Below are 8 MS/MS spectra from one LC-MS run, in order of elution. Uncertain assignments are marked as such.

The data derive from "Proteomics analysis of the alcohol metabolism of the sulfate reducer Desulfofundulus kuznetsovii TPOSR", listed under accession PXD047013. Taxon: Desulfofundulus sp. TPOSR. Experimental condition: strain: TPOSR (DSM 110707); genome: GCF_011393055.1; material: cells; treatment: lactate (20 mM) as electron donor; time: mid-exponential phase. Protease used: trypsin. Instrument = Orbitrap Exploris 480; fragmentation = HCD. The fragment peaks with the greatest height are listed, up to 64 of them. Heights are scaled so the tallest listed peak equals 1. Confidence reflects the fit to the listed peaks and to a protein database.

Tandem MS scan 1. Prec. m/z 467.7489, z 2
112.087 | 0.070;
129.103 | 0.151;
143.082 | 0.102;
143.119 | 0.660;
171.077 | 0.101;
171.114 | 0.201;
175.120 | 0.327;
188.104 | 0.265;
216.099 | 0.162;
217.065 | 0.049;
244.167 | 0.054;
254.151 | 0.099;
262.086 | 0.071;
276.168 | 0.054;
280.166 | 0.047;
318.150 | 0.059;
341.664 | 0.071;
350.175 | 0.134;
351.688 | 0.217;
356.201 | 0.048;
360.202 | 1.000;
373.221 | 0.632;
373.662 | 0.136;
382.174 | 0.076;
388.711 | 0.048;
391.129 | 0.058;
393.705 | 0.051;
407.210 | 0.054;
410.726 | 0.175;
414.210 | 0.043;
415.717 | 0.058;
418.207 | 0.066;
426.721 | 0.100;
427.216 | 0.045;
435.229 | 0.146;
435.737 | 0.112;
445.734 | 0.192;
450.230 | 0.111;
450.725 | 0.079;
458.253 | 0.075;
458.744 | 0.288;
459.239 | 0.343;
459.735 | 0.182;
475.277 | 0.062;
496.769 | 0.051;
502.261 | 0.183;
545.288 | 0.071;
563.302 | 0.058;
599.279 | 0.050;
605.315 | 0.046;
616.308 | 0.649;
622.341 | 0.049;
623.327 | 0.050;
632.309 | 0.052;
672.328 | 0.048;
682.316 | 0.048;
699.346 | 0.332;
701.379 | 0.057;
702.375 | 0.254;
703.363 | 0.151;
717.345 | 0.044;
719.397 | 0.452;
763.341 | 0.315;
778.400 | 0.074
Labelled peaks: 175.120 [y(1) +R] | 475.277 [y(4) +SGR] | 622.341 [y(5) +F] | 719.397 [y(6) +P] | 360.202 [y(6)²⁺] | 410.726 [y(7)²⁺ +T] | 216.099 [b(2) +NT] | 458.253 [y(4)-NH3] | 605.315 [y(5)-NH3] | 702.375 [y(6)-NH3] | 351.688 [y(6)-NH3²⁺] | 188.104 [a(2)] | 458.744 [precursor-H2O²⁺] | 459.239 [precursor-NH3²⁺] | 545.288 [internal-PFSGR] | 112.087 [immonium R-NH3]
Potential peptides:
- NTPFSGRR (good)
Chemical formula: C39H63N15O12 | From protein: Dihydroorotase (pyrC, A0A1M6BSX6) | Precursor neutral mass: 933.483 Da
Likely co-fragmented peptide: GLM(ox)NEPTR, 2+, precursor 467.23. Ions: 171.114 [b(2)] | 276.168 [y(2)] | 318.150 [b(3)] | 373.221 [y(3)] | 502.261 [y(4)] | 616.308 [y(5)] | 763.341 [y(6)]

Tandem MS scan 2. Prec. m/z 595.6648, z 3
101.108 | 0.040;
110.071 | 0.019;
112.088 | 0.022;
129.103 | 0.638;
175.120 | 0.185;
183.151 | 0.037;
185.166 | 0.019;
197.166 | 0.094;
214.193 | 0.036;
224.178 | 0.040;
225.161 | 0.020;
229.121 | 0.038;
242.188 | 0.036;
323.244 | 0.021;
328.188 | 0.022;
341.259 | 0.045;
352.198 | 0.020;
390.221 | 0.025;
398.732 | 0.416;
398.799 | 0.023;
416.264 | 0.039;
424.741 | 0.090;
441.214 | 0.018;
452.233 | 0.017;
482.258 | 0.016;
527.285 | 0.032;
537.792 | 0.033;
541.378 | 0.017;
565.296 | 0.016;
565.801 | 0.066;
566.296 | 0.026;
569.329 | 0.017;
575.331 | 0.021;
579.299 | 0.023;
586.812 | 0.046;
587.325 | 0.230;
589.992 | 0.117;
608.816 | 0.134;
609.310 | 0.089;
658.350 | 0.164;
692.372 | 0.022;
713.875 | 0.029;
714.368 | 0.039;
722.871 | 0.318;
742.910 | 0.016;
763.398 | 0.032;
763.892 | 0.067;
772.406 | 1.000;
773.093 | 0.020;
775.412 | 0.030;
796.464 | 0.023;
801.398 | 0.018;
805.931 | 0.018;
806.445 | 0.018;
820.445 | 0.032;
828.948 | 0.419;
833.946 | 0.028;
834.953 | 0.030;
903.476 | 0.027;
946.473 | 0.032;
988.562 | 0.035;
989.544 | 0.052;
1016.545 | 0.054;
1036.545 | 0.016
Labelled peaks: none made
Potential peptides: not identified
Precursor neutral mass: 1783.973 Da

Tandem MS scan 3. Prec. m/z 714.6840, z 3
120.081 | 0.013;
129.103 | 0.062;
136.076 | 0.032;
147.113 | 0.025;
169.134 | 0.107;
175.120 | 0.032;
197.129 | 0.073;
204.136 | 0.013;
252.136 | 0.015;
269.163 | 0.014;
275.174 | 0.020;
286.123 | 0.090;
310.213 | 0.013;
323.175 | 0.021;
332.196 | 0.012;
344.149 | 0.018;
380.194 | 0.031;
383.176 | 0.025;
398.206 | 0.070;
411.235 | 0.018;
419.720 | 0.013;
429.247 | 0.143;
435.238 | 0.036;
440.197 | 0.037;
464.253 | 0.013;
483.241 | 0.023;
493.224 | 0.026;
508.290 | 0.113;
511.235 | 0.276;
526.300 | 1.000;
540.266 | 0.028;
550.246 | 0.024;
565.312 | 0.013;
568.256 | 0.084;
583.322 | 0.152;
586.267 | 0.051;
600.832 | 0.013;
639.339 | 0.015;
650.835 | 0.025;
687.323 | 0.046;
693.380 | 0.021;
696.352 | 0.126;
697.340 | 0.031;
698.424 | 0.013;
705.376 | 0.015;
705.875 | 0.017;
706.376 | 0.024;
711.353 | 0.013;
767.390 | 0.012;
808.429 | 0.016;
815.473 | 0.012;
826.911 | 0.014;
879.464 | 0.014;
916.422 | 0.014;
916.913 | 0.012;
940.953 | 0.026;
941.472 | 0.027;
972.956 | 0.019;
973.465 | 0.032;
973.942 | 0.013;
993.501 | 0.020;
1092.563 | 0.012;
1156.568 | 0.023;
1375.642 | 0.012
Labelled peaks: none made
Potential peptides: unidentified
Precursor neutral mass: 2141.030 Da

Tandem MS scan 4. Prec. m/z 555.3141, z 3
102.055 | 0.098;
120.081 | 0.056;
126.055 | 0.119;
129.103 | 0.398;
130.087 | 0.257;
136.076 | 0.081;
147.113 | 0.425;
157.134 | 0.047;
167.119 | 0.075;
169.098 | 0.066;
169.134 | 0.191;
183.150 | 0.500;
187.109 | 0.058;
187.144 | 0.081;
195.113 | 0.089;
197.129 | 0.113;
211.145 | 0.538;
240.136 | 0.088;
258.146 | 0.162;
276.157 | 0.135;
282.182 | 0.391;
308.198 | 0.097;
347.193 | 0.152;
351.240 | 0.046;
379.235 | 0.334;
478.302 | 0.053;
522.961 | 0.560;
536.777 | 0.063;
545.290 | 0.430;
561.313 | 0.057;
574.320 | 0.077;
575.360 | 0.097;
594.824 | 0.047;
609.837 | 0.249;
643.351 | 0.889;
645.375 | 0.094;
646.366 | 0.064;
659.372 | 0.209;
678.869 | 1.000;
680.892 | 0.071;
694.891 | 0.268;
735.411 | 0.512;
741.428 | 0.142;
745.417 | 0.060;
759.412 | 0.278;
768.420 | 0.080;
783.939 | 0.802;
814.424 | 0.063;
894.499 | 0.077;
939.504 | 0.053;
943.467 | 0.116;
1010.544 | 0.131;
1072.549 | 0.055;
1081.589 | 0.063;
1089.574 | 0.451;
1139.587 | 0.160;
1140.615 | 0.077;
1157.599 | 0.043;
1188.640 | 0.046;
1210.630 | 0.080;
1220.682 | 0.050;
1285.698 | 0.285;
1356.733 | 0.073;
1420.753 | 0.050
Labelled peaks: none made
Potential peptides: no confident match
Precursor neutral mass: 1662.920 Da

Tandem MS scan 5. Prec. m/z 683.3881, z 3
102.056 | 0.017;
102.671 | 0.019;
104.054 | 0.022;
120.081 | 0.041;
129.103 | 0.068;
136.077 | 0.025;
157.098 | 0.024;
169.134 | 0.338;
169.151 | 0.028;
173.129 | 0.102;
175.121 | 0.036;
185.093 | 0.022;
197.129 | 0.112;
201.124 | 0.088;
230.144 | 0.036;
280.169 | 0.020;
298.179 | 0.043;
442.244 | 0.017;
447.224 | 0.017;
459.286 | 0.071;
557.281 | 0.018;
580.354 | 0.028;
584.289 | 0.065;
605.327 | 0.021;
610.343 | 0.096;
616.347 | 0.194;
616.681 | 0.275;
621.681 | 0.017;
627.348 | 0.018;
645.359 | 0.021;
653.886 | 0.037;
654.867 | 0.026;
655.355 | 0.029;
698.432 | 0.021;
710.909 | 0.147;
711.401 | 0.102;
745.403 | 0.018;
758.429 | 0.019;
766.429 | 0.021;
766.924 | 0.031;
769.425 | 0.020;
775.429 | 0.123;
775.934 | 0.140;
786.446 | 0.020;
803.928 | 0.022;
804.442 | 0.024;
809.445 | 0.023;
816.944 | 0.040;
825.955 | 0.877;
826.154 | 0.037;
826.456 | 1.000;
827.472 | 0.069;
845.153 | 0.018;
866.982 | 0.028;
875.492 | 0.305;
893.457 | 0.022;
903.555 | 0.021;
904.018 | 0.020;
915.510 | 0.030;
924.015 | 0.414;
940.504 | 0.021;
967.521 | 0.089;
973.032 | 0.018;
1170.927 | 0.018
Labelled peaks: none made
Potential peptides: no reliable match
Precursor neutral mass: 2047.142 Da

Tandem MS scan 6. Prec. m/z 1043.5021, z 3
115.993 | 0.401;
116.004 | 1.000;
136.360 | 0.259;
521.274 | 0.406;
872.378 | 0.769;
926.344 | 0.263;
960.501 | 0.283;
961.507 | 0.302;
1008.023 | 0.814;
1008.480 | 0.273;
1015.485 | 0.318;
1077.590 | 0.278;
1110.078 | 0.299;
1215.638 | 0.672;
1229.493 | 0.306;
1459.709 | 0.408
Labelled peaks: none made
Potential peptides: no reliable match
Precursor neutral mass: 3127.484 Da

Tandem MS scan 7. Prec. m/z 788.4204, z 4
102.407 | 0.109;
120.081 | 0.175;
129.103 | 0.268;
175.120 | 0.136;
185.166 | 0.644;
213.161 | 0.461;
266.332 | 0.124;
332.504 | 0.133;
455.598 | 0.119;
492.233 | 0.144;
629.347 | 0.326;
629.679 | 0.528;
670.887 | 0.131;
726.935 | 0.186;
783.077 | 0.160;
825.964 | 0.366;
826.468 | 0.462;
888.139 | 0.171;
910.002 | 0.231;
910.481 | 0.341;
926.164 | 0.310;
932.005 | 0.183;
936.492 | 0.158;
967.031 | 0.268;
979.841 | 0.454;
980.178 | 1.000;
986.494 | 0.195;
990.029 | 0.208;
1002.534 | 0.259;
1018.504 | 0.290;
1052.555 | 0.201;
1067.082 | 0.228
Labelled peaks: none made
Potential peptides: no peptide assigned
Precursor neutral mass: 3149.652 Da

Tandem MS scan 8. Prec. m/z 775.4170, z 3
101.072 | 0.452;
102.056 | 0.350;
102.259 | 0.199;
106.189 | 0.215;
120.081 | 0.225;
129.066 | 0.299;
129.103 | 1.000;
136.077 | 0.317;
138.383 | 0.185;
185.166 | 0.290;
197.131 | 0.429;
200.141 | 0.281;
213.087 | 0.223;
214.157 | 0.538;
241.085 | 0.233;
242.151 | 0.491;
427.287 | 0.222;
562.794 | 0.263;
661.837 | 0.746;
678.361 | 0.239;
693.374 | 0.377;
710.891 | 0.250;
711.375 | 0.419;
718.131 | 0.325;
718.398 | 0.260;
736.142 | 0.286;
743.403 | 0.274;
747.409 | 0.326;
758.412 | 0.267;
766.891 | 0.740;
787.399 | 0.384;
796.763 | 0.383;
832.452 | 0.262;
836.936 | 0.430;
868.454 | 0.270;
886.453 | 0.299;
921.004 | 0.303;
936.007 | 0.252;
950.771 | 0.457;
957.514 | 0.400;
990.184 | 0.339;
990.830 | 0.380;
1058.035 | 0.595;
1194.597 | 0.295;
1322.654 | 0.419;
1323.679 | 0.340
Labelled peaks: none made
Potential peptides: none found
Precursor neutral mass: 2323.229 Da